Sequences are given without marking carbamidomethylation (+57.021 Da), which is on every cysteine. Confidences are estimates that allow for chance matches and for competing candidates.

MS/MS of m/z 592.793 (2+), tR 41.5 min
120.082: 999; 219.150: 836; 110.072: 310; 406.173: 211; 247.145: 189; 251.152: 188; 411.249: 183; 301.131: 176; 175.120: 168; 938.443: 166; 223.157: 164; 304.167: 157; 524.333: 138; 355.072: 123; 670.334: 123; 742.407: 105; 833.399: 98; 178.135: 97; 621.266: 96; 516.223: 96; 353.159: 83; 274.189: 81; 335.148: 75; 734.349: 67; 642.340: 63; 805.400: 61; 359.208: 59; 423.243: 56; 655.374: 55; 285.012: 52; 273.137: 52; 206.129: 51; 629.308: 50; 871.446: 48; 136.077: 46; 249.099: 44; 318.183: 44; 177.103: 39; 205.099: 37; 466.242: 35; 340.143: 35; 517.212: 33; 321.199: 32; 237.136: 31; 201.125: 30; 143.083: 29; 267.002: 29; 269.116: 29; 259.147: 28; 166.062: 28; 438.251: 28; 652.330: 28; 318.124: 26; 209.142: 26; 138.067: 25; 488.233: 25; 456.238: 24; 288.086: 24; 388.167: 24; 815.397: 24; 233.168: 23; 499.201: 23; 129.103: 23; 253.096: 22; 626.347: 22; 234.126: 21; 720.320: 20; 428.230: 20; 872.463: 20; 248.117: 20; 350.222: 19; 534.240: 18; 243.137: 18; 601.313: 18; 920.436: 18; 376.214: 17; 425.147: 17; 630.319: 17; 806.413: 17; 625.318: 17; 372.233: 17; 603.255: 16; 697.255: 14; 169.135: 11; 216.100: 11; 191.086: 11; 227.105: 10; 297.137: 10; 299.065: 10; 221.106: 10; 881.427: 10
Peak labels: {"269.12": "y2", "406.17": "y3", "534.24": "y4", "621.27": "y5", "734.35": "y6", "881.43": "y7", "938.44": "y8", "247.15": "b2", "304.17": "b3", "388.17": "y3-H2O", "516.22": "y4-H2O", "517.21": "y4-NH3", "603.26": "y5-H2O", "920.44": "y8-H2O", "219.15": "a2", "177.10": "internal GF-CO", "201.13": "internal IS", "205.10": "internal GF", "216.10": "internal SQ", "273.14": "internal HY-CO", "301.13": "internal HY", "318.18": "internal GFI", "335.15": "internal SQH-H2O", "353.16": "internal SQH", "466.24": "internal ISQH", "110.07": "immonium H", "120.08": "immonium F", "136.08": "immonium Y"}
Call: FVGFISQHYS (0.99)
Modifications: none
Chemical formula: C57H77N13O15
Theoretical neutral mass: 1183.5662 Da
Source protein: Raftlin-2 (RFTN2, Q52LD8)
Taxon: Homo sapiens

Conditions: The sample analysed here came from Homo sapiens. How were the ions fragmented? By HCD.